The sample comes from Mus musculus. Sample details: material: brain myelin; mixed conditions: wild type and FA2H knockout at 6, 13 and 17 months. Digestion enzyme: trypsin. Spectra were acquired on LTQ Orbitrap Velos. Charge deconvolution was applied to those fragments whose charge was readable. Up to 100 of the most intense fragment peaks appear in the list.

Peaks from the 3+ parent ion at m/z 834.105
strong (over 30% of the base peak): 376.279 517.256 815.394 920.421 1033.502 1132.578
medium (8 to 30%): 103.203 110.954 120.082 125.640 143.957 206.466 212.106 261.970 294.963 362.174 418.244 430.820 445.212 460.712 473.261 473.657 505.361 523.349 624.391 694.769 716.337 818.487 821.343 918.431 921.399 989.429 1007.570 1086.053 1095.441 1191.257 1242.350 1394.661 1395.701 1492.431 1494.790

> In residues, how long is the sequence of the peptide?
18 amino acid residues.

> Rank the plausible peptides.
(+229.16)-GADC(+71.04)C(+71.04)VLVFDVTAPNTFK(+229.16), probability 99%

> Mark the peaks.
120.082 -> F immonium; 362.174 -> int. VFD; 376.279 -> y1; 418.244 -> y5 2+; 473.261 -> b3; 523.349 -> y2; 624.391 -> y3; 821.343 -> b5; 920.421 -> b6; 1007.570 -> y7; 1033.502 -> b7; 1132.578 -> b8; 1394.661 -> b10

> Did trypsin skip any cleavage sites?
No.

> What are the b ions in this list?
b3, b5, b6, b7, b8 and b10.

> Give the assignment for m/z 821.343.
The annotation at m/z 821.343 is b5, which stands for the first 5 residues (GADCC), charge 1+.